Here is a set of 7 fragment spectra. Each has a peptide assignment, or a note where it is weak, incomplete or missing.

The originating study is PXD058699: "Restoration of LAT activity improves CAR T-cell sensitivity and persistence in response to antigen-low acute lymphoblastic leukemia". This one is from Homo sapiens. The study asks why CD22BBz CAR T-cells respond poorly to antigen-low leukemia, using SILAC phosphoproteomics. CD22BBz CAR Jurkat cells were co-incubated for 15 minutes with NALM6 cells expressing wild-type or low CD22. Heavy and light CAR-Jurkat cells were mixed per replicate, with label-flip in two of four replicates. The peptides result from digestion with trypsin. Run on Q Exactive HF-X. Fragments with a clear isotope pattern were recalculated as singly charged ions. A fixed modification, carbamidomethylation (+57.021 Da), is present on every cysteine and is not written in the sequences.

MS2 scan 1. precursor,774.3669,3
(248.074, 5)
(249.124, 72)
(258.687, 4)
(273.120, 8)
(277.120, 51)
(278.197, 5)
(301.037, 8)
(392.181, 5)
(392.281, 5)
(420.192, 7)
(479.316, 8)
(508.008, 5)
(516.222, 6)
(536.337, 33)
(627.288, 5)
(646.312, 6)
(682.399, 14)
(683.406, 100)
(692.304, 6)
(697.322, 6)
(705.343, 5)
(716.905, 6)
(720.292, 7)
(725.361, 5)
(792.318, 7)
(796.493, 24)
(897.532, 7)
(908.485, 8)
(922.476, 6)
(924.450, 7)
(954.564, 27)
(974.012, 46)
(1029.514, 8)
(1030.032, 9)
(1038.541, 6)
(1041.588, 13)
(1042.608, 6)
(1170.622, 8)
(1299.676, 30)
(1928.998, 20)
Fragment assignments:
249.124,a2
273.120,int GSQ
277.120,b2
392.281,y3
420.192,int FGSQ
479.316,y4
536.337,y5
683.406,y6
792.318,b7-98
796.493,y7
897.532,y8
908.485,y17-98^2+
924.450,b8-98
954.564,y9
974.012,y18-98^2+
1038.541,y19-98^2+
1041.588,y10
1170.622,y11
1299.676,y12
Proposed peptide: FEMSDS(ph)LK(+4)EESGTIFGSQIK(+4), weak, 50% / FEMS(ph)DSLK(+4)EESGTIFGSQIK(+4), weak, 45%

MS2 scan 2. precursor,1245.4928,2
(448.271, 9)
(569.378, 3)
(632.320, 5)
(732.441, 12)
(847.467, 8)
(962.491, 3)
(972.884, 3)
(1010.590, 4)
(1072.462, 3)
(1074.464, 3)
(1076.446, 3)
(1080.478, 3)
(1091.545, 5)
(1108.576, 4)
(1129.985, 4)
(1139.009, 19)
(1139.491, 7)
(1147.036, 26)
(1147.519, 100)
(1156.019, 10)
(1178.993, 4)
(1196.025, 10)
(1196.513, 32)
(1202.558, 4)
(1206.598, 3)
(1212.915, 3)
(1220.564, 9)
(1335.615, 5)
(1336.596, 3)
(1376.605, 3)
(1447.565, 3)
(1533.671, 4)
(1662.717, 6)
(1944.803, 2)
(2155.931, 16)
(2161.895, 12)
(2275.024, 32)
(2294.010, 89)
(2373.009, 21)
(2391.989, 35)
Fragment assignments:
448.271,b4
569.378,y4
632.320,b6-98
732.441,y5
847.467,y6
962.491,y7
972.884,y15-98^2+
1091.545,y8
1196.513,p-98^2+
1202.558,y9-18
1220.564,y9
1335.615,y10
1533.671,y12-98
1662.717,y13-98
Proposed peptide: K(+4)SLDS(ph)DES(ph)EDEEDDYQQK(+4)R(+6), very strong, 98%
Explained intensity: 20%; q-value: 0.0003

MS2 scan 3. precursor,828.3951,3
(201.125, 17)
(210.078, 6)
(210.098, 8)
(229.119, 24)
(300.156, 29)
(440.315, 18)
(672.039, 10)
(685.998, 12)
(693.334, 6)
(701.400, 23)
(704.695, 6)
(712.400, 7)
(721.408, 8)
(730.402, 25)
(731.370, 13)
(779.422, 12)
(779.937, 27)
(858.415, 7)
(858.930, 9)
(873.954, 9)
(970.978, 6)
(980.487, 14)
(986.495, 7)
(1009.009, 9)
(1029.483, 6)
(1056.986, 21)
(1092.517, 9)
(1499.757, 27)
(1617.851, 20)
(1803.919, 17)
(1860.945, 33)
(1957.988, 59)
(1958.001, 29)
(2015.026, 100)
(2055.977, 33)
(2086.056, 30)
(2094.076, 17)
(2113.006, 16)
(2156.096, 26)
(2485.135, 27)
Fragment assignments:
201.125,a2
229.119,b2
300.156,b3
440.315,y3
693.334,y13-17^2+
701.400,y14-98^2+
858.415,y16^2+
873.954,y17-98^2+
1056.986,y21^2+
1092.517,y22^2+
1499.757,y14
1617.851,y16-98
1803.919,y18-98
1860.945,y19-98
1957.988,y20-98
2015.026,y21-98
2055.977,y20
2086.056,y22-98
2113.006,y21
Proposed peptide: VEAAGPGGESEPTGSGGTLAHT(ph)PR(+6)R(+6), weak, 60% / VEAAGPGGESEPTGS(ph)GGTLAHTPR(+6)R(+6), very weak, 15% / VEAAGPGGESEPTGSGGT(ph)LAHTPR(+6)R(+6), very weak, 10% / VEAAGPGGESEPT(ph)GSGGTLAHTPR(+6)R(+6), very weak, 5%

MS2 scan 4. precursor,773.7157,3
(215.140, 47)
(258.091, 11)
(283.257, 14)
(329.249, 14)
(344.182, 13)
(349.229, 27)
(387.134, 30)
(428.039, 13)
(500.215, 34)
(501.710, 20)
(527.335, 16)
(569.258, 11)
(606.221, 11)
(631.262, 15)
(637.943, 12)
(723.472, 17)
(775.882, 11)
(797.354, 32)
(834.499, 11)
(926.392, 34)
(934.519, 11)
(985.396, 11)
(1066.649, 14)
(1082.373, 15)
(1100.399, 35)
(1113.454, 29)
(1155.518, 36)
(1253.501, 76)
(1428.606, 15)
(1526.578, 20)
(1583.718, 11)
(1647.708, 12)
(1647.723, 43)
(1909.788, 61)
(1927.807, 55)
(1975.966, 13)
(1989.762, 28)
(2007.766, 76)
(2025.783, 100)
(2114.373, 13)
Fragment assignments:
215.140,b2
329.249,int PVK(+4)
344.182,b3
349.229,y3
1066.649,b10
1155.518,y10-98
1253.501,y10
1583.718,y14-64
1647.723,y14
1975.966,y17
Proposed peptide: TLEPVK(+4)PPTVPNDYM(ox)TS(ph)PAR(+6), moderate, 65% / TLEPVK(+4)PPTVPNDYM(ox)T(ph)SPAR(+6), very weak, 15%

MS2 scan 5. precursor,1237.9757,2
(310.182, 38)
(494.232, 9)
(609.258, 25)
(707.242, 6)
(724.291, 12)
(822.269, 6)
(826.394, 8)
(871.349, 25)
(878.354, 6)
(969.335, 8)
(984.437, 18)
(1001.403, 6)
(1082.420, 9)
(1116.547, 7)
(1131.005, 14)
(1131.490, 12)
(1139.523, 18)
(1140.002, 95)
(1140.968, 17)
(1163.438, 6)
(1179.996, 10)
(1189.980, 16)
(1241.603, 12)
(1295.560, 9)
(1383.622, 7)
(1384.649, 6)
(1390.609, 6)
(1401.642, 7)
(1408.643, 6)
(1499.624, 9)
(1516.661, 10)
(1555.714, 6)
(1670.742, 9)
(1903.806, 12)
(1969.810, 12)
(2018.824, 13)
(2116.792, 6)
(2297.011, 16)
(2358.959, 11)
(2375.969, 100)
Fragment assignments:
310.182,y2
494.232,y4-98
609.258,y5-98
707.242,y5
724.291,y6-98
822.269,y6
871.349,y7-98
878.354,b7
969.335,y7
984.437,y8-98
1001.403,y16-98^2+
1082.420,y8
1116.547,y9-98
1163.438,b10-98
1295.560,b11-98
1408.643,b12-98
1499.624,y12-98
1555.714,b13-98
1670.742,b14-98
Proposed peptide: LFDEEEDS(ph)SEK(+4)LFDDS(ph)DER(+6), weak, 55% / LFDEEEDSS(ph)EK(+4)LFDDS(ph)DER(+6), weak, 40%

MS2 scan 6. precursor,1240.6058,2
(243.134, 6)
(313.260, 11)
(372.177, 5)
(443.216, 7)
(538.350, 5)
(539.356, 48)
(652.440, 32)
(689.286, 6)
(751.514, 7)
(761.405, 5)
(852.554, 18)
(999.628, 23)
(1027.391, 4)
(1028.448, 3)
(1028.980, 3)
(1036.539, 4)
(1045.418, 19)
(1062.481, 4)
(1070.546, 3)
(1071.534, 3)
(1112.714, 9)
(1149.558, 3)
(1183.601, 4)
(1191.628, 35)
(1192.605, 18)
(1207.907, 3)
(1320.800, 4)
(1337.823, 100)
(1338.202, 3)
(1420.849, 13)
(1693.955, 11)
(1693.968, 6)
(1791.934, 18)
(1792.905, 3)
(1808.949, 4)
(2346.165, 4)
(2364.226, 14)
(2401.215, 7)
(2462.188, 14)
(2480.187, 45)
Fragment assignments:
243.134,b2
313.260,y2
372.177,b3
443.216,b4
539.356,y4
652.440,y5
689.286,b6
751.514,y6
852.554,y7
999.628,y8
1045.418,b10-98
1112.714,y9
1191.628,p-98^2+
1320.800,y11-17
1337.823,y11
1420.849,y12-98
1693.955,y15-98
1791.934,y15
Proposed peptide: IEEAMDGSET(ph)PQLFTVLPEK(+4)R(+6), strong, 95%
Explained intensity: 69%; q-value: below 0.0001

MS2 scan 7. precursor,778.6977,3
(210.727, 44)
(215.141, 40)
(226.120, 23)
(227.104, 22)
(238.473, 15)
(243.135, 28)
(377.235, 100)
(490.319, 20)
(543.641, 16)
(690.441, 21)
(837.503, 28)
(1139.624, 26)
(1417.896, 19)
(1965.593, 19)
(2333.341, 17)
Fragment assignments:
215.141,a2
226.120,int PQ
227.104,int PE
243.135,b2
377.235,y3
490.319,y4
690.441,y6
837.503,y7
Proposed peptide: IEEAM(ox)DGSET(ph)PQLFTVLPEK(+4), moderate, 70% / IEEAM(ox)DGS(ph)ETPQLFTVLPEK(+4), very weak, 20%